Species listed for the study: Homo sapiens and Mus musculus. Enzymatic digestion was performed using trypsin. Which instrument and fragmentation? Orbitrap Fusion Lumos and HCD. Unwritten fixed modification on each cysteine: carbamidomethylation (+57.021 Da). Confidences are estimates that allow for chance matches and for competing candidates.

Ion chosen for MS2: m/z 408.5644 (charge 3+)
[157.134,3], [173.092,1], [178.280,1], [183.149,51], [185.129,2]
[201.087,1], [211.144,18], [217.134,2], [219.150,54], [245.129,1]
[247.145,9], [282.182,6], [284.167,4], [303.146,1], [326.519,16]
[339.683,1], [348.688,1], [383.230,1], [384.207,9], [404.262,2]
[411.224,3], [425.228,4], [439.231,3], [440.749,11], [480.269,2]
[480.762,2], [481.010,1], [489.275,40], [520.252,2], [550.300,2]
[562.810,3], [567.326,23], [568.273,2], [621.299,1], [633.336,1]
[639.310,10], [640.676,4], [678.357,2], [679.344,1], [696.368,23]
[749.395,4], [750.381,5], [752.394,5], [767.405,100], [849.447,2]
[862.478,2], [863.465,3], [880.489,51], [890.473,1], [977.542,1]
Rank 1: VFPLAEYRTK
Assignment confidence: 99%
Mods: none
Cleavages seen: 7 of 9
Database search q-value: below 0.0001
Observed mass: 1222.671 Da
Fragment ions:
157.134: internal LA-CO
173.092: internal AE-CO
183.149: internal PL-CO
185.129: internal LA
201.087: internal AE
211.144: internal PL
217.134: internal FP-CO
219.150: a2
245.129: internal FP
247.145: b2
282.182: internal PLA
284.167: y4++
326.519: y8+++
339.683: y5-H2O++
348.688: y5++
384.207: y6++
404.262: y3
411.224: internal PLAE
440.749: y7++
480.269: y8-H2O++
480.762: y8-NH3++
489.275: y8++
520.252: internal AEYR
550.300: y4-NH3
562.810: y9++
567.326: y4
678.357: y5-H2O
679.344: y5-NH3
696.368: y5
749.395: y6-H2O
750.381: y6-NH3
767.405: y6
862.478: y7-H2O
863.465: y7-NH3
880.489: y7
977.542: y8